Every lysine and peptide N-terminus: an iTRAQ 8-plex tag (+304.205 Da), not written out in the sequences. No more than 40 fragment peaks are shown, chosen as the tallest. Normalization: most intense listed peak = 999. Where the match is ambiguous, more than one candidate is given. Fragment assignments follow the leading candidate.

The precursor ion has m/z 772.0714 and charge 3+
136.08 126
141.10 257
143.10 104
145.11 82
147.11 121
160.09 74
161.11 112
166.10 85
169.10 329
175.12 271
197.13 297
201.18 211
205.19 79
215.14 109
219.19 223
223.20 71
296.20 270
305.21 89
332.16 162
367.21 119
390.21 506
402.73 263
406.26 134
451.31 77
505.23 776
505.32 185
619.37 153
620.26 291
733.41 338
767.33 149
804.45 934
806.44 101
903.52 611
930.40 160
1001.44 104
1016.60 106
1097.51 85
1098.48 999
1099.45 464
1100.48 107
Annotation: [(175.12, "y1 +R"), (390.21, "y3 +SQ"), (505.23, "y4 +D"), (620.26, "y5 +N(deam)"), (767.33, "y6 +F"), (930.40, "y7 +Y"), (1001.44, "y8 +A"), (1098.48, "y9 +P"), (406.26, "b1 +T"), (505.32, "b2 +V"), (619.37, "b3 +N"), (733.41, "b4 +N"), (804.45, "b5 +A"), (903.52, "b6 +V"), (1016.60, "b7 +I"), (141.10, "int(PA-CO)"), (169.10, "int(PA)"), (197.13, "int(VP)"), (215.14, "int(IT)"), (332.16, "int(PAY)"), (136.08, "Y immonium"), (305.21, "cleaved tag")]
Suggested sequence: TVNNAVITVPAYFN(deam)DSQR (confidence 99%)
Modifications: deamidation on N14; Molecular formula: C95[13C]7H160N27[15N]O33; Calculated monoisotopic mass: 2313.1908 Da; Precursor error: +0.7 ppm; Intensity explained: 73%; Source protein: Heat shock protein 8 (A0A3Q1G0U8); Residues: 138-155; Observed mass: 2313.192 Da; Stretches of unproven order: T8-V9, S16-Q17

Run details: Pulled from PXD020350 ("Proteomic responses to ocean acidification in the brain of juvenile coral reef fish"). Species of origin: Acanthochromis polyacanthus. The study examines how elevated CO2 (short-term, long-term developmental and inter-generational exposure) affects the brain proteome of 5-week-old juvenile spiny damselfish whose parents were either behaviourally sensitive or tolerant to elevated CO2. Pools of three brains per treatment and parental phenotype were labelled with iTRAQ 8-plex, giving two experiments (two family lines) each mixing four CO2 treatments for two parental phenotypes. Experimental condition: material: whole brain; time: juvenile, 5 weeks old; extract: protein, tryptic peptides, SCX fractionated; mixed channels: control and elevated CO2 (short-term, long-term, inter-generational) for sensitive and tolerant parental phenotypes. The protease used was trypsin. Measured on Q Exactive HF.